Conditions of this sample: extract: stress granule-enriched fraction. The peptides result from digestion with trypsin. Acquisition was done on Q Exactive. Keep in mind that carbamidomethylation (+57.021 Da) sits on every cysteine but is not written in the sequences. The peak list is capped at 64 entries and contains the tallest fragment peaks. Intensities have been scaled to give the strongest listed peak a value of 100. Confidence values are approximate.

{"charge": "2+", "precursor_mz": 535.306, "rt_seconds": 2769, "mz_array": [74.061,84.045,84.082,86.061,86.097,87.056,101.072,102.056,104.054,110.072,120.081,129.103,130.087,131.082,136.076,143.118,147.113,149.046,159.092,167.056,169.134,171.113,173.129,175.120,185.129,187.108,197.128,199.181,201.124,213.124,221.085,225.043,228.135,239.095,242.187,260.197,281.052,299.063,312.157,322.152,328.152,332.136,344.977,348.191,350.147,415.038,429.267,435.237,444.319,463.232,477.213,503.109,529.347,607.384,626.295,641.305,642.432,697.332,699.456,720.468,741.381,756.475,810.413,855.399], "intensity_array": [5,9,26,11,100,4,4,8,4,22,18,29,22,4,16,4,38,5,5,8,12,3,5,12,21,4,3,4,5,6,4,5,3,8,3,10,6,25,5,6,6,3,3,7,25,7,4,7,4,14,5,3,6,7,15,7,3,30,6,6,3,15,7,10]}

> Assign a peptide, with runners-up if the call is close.
(-17.03)-QTHLYALLK
Confidence: 99%

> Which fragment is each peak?
immonium T = 74.061; a1 = 84.045; immonium K-NH3 = 84.082; immonium L/I = 86.097; immonium Q = 101.072; immonium H = 110.072; y1-H2O = 129.103; y1-NH3 = 130.087; immonium Y = 136.076; y1 = 147.113; int(AL) = 185.129; y2-H2O = 242.187; y2 = 260.197; a3 = 322.152; b3-H2O = 332.136; int(LYA) = 348.191; b3 = 350.147; y7++ = 429.267; a4 = 435.237; y4 = 444.319; b4 = 463.232; y5 = 607.384; b5 = 626.295; b6 = 697.332; y6 = 720.468; b7 = 810.413

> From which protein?
2,3-bisphosphoglycerate-independent phosphoglycerate mutase (FUG_LOCUS356017, A0A4E9DVD8, Gibberella zeae), residues 552 to 560.

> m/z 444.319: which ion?
Ion: y4. m/z: 444.319. Corresponds to the last 4 residues (ALLK), charge 1+.

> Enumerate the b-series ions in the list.
b3, b4, b5, b6 and b7.

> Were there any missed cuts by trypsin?
Missed sites: 0.